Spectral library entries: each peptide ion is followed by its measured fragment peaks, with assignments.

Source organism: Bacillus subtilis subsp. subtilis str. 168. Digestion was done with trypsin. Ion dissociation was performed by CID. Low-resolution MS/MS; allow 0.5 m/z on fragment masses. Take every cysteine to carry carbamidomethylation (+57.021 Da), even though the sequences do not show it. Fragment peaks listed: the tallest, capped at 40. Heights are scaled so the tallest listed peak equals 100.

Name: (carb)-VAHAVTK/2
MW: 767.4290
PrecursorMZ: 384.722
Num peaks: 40
115.14 4 a_1
129.14 2
130.14 2
143.05 6 b_1
147.13 2 y_1
214.17 2
230.25 2
248.16 5 y_2
253.18 4
268.12 5
278.25 14 y_5 2+
308.22 2
313.80 19 y_6 2+
323.26 2
345.81 2
347.20 2 y_3
351.09 4 b_3
352.60 1
354.26 3
363.33 100
367.20 3
368.31 2
370.14 3
372.86 2
376.22 33
378.56 3
418.33 9 y_4
422.27 4 b_4
476.84 2
494.12 1
497.36 1
521.33 6 b_5
537.35 1
555.37 18 y_5
556.39 2 y_5 13C
604.47 4 b_6-H2O
622.40 5 b_6
626.44 32 y_6
627.48 5 y_6 13C
640.47 2
Est. probability: 0.85

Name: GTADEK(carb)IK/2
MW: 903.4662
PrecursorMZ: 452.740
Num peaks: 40
147.07 2 y_1
159.05 2 b_2
212.14 2 b_3-H2O
254.12 1
260.25 1
271.17 5
345.15 2 b_4
373.56 6
386.51 2
394.67 4
395.57 3
409.29 5
416.67 2
420.33 2
421.55 6
422.30 6
425.25 2
426.46 1
428.92 2
430.00 3
431.08 27 y_3
432.18 2 y_3 13C
434.52 9
435.23 23
436.25 2
438.31 3
443.73 100 prec-H2O 2+
444.75 4
560.41 4 y_4
563.91 1
645.32 1
675.39 9 y_5
688.37 1
729.45 3 y_6-NH3
740.41 2
741.41 3 b_7-NH3
746.40 17 y_6
747.45 2 y_6 13C
758.32 7 b_7
773.39 3
Est. probability: 0.90

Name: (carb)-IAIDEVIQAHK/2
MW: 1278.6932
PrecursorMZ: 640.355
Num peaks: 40
228.13 7 b_2
355.30 5 y_3
363.15 10
466.35 5 y_4-NH3
483.27 14 y_4
526.79 20 y_9 2+
527.51 7
545.07 5
562.44 28 y_10 2+
582.95 5
585.39 5 b_5
596.27 23 y_5
597.46 6 y_5 13C
608.74 6
609.76 9
618.69 100
619.39 29
622.40 15
623.52 7
625.24 6
625.94 6
628.56 9
631.24 45 prec-H2O 2+
631.92 38
684.42 15 b_6
695.48 12 y_6
738.81 8
797.55 4 b_7
824.43 15 y_7
844.87 7
845.61 5
873.42 4
916.59 14
917.65 7
939.53 49 y_8
940.58 8 y_8 13C
1052.66 11 y_9
1123.92 5
1132.56 6
1133.69 11 b_10
Est. probability: 0.85

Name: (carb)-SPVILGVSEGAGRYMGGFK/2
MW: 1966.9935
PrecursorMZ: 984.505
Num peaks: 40
327.25 4 b_3
408.23 3 y_4
423.31 2 b_4-NH3
440.22 4 b_4
549.53 3
610.42 4 b_6
702.51 3 y_6
708.54 7 y_14 2+
765.22 6 y_15 2+
821.90 9 y_16 2+
915.54 9 y_8
919.88 42 y_18 2+
920.66 6
954.34 6
963.31 100
964.26 11
966.92 3
967.73 4
970.26 3
976.21 11
1043.61 14 y_10
1044.69 7 y_10 13C
1172.71 4 y_11
1241.71 3 y_12-H2O
1259.70 18 y_12
1260.76 12 y_12 13C
1261.79 3
1266.89 3 b_13
1358.88 5 y_13
1359.74 3 y_13 13C
1415.88 20 y_14
1416.83 13 y_14 13C
1417.78 2
1429.92 3 b_14
1528.86 11 y_15
1529.92 8 y_15 13C
1561.05 3 b_15
1561.92 3 b_15 13C
1641.95 2 y_16
1822.06 4 b_18
Est. probability: 0.85

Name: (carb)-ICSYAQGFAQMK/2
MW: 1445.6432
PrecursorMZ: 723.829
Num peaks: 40
345.19 31
406.27 17 y_3
477.28 38 y_4
549.20 49 b_4-H2O
567.22 22 b_4
610.28 26 a_5
616.53 24
624.36 34 y_5
638.39 40 b_5
645.71 100 y_11 2+
659.33 23
680.47 24
681.35 63 y_6
686.50 20
689.37 19
692.89 21
701.81 40
702.42 58
705.37 24
706.33 35
708.98 32
712.04 36
714.71 59 prec-H2O 2+
715.45 30
809.37 39 y_7
823.42 23 b_7
824.48 18
850.07 27
880.55 95 y_8
890.06 22
939.66 49
949.64 22
970.27 44 b_8
988.53 32
989.52 19
999.57 22
1041.44 32 b_9
1101.66 20
1172.71 30
1300.74 27 b_11
Est. probability: 0.90